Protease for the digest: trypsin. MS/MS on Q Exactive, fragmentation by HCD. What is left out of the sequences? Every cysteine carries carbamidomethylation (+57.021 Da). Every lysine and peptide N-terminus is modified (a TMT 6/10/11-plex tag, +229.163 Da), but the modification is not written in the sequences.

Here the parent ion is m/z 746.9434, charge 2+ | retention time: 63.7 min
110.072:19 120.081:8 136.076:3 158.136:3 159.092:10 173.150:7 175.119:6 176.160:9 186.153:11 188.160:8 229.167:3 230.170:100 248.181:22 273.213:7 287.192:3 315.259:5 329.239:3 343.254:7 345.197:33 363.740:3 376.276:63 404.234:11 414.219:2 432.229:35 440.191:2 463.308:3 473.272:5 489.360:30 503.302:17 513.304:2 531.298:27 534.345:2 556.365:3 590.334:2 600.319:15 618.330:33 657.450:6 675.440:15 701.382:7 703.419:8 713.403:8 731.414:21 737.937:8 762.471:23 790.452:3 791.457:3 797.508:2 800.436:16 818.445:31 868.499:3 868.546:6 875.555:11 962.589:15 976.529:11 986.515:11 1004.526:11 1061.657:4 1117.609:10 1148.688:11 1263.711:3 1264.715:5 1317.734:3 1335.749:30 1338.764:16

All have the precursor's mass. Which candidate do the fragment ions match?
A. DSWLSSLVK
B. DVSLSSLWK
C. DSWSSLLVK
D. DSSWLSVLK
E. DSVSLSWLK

Select E (DSVSLSWLK). Matched b and y ions per candidate: 6 for A, 10 for B, 6 for C, 8 for D and 16 for E.

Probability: 99%
Labelled peaks: 376.276 [y1+]; 489.360 [y2+]; 675.440 [y3+]; 762.471 [y4+]; 875.555 [y5+]; 962.589 [y6+]; 1061.657 [y7+]; 1148.688 [y8+]; 345.197 [b1+]; 432.229 [b2+]; 531.298 [b3+]; 618.330 [b4+]; 731.414 [b5+]; 818.445 [b6+]; 1004.526 [b7+]; 1117.609 [b8+]; 414.219 [b2-H2O+]; 600.319 [b4-H2O+]; 713.403 [b5-H2O+]; 800.436 [b6-H2O+]; 986.515 [b7-H2O+]; 404.234 [a2+]; 503.302 [a3+]; 590.334 [a4+]; 703.419 [a5+]; 790.452 [a6+]; 976.529 [a7+]; 737.937 [precursor-H2O++]; 159.092 [immonium W]; 230.170 [cleaved tag]; 791.457 [a6+ isotope]